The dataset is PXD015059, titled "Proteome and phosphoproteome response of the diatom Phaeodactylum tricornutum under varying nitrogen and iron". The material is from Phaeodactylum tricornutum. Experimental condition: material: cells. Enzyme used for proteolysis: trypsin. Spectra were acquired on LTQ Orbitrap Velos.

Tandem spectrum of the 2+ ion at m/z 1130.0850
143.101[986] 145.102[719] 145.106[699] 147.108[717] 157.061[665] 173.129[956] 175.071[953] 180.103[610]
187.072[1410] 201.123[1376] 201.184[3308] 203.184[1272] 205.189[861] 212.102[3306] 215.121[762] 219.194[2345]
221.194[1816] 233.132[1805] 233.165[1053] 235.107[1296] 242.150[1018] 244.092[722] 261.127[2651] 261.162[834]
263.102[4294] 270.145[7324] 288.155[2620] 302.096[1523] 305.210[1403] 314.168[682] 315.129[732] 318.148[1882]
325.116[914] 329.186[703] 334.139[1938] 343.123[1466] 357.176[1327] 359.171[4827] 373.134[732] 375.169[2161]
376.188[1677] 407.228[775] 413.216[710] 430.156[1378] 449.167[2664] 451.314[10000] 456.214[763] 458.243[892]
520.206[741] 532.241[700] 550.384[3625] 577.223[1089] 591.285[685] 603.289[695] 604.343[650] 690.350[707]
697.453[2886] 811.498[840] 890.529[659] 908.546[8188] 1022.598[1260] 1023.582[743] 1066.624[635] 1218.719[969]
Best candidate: SSIFDADAGIM(ox)LNPNFVK(itraq8) [90%]
Mods: oxidation on M11 and an iTRAQ 8-plex tag on K18
Molecular formula: C94[13C]7H159N24[15N]O31S
Calculated monoisotopic mass: 2258.1560 Da
Precursor error: -0.2 ppm
Bond coverage: 8 of 17
Source protein: Glyceraldehyde-3-phosphate dehydrogenase (GapC1, Q9M7R4)
Organism: Phaeodactylum tricornutum
Observed mass: 2258.155 Da
Peaks accounted for:
* 157.061 = b2-H2O
* 175.071 = b2
* 242.150 = internal AGI
* 244.092 = internal DAG
* 270.145 = b3-H2O
* 288.155 = b3
* 302.096 = internal DAD
* 305.210 = cleaved tag
* 315.129 = internal ADAG
* 318.148 = internal GIM(ox)
* 334.139 = internal FDA
* 357.176 = internal DAGI
* 359.171 = internal PNF
* 373.134 = internal DADA
* 375.169 = internal M(ox)LN
* 376.188 = internal IFD
* 449.167 = internal FDAD
* 451.314 = y1
* 532.241 = b5-H2O
* 550.384 = y2
* 697.453 = y3
* 811.498 = y4
* 908.546 = y5
* 1022.598 = y6
* 1218.719 = y8-CH4SO